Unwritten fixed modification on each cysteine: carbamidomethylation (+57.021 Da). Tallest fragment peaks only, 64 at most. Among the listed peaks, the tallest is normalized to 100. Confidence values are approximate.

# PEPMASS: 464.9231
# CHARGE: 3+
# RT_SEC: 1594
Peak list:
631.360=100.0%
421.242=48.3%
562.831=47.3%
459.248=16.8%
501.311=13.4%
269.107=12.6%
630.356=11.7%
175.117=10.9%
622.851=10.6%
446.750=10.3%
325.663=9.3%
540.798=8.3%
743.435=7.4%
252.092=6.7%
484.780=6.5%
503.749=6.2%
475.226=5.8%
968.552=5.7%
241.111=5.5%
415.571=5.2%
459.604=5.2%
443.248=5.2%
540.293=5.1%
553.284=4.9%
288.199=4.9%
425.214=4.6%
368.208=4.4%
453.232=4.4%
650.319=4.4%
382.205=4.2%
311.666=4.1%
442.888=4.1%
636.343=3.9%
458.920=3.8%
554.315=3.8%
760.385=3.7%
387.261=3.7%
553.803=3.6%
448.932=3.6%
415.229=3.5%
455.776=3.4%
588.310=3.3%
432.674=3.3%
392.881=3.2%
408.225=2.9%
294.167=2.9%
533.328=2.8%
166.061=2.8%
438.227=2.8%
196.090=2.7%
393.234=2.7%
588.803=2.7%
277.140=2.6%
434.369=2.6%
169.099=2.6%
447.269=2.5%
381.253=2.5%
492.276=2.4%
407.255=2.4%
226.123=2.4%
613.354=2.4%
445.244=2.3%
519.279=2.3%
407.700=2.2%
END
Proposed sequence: MHRPQLENVLR
Chance of being right: 99%
Mods: none
Molecular formula: C59H101N21O16S
Matched intensity: 69%
Species: Toxoplasma gondii
Identified fragments: 175.117 (y1), 241.111 (a2), 269.107 (b2), 288.199 (y2), 294.167 (int(HR)), 325.663 (b5++), 382.205 (b6++), 421.242 (y10+++), 458.920 (parent-H2O+++), 459.248 (parent-NH3+++), 484.780 (y8++), 501.311 (y4), 503.749 (b8++), 519.279 (int(HRPQ)), 553.284 (b9++), 554.315 (y9-NH3++), 562.831 (y9++), 622.851 (y10-NH3++), 630.356 (y5), 631.360 (y10++), 650.319 (b5), 743.435 (y6), 968.552 (y8)

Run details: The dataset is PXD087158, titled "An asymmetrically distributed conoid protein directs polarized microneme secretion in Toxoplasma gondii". This one is from Toxoplasma gondii ME49. Experimental condition: extract: streptavidin enrichment of biotinylated proteins, in-gel tryptic digest. Proteins were subjected to digestion with trypsin.